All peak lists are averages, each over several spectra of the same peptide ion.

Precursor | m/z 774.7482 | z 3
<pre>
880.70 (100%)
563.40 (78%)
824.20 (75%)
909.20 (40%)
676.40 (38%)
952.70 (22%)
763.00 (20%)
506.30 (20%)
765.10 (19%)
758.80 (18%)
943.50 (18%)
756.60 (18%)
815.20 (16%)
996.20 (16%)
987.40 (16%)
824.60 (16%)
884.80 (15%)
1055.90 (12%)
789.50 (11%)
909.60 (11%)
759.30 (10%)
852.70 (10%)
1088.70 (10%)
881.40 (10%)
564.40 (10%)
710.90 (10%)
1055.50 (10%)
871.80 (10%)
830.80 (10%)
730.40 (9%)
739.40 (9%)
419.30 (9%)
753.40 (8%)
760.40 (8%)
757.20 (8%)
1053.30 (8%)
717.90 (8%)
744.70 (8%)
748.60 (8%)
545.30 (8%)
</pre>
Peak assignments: 419.30 [y4]; 506.30 [y5]; 563.40 [y6]; 676.40 [y7]; 789.50 [y8]; 884.80 [y17(2+)]; 1055.90 [y20(2+)]; 710.90 [b13(2+)]; 824.20 [b15(2+)]; 880.70 [b16(2+)]; 909.20 [b17(2+)]; 952.70 [b18(2+)]; 996.20 [b19(2+)]; 1053.30 [b20(2+)]; 1088.70 [b21(2+)]; 545.30 [y6-H2O]; 815.20 [b15-H2O(2+)]; 943.50 [b18-H2O(2+)]; 564.40 [y6 isotope]
Peptide matches:
1. VLENVGSLNHEDILLIGSSNAK, 99%
Modifications: none

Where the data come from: Sample source (organism): Schizosaccharomyces pombe. The spectra were recorded with CID fragmentation. The fragment scans are low resolution (about ±0.5 m/z).